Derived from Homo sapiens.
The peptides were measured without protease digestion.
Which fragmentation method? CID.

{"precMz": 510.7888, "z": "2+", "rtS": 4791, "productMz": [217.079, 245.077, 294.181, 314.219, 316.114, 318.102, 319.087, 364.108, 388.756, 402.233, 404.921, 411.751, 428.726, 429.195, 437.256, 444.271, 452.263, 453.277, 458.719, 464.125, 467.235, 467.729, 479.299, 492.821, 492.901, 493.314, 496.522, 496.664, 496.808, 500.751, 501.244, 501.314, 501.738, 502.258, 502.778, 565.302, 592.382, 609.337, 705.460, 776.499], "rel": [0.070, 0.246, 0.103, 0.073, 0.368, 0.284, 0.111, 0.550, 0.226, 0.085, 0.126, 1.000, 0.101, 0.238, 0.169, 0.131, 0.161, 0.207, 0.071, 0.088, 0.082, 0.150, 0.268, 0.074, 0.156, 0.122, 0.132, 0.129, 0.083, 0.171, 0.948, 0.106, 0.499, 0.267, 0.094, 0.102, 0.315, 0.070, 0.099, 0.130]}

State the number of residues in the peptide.
Length: 9 residues.

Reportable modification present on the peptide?
None to report.

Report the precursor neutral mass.
1019.563 Da, the result of (m/z minus 1.00728) times 2.

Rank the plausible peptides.
DEALIGKKF
Probability correct: 0.99

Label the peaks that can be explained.
m/z 294.181: y2
m/z 479.299: y4
m/z 592.382: y5
m/z 705.460: y6
m/z 776.499: y7
m/z 388.756: y7^2
m/z 453.277: y8^2
m/z 245.077: b2
m/z 316.114: b3
m/z 429.195: b4
m/z 444.271: y8-H2O^2
m/z 217.079: a2
m/z 314.219: int GKK

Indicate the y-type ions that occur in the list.
y2, y4, y5, y6, y7 and y8.

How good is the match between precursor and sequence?
Computed m/z 510.7898, giving -2.1 ppm error.